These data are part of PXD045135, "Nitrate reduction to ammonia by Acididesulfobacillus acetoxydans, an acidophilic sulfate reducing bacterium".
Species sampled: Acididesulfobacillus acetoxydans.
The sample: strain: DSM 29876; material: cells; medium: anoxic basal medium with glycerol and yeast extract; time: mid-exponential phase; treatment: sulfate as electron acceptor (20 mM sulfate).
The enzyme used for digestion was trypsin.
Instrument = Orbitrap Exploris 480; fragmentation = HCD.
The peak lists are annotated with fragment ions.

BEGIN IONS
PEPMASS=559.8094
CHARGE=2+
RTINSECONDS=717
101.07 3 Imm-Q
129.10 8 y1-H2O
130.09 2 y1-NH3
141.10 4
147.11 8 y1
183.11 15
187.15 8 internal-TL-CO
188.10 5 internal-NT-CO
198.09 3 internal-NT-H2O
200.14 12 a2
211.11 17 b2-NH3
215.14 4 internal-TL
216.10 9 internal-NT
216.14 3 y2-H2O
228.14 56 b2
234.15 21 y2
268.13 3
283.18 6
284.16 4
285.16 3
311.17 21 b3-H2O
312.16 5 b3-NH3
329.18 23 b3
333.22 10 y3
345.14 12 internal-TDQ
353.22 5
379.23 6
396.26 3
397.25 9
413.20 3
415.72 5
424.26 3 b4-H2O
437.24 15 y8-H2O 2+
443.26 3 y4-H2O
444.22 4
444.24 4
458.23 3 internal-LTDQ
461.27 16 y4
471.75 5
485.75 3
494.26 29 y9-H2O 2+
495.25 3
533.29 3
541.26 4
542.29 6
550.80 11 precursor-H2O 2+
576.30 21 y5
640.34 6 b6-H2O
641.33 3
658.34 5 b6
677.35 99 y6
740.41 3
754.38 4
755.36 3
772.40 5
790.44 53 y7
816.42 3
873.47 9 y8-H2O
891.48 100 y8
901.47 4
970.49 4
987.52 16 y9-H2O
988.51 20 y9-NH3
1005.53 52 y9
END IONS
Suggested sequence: INTLTDQVSK
Chance of being right: 99%
Next best: none
Mods: none
Mass error: +5.7 ppm
Intensity explained: 85%
Cleavages seen: 9 of 9
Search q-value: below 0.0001
Measured neutral mass: 1117.604 Da
Order taken from the database: none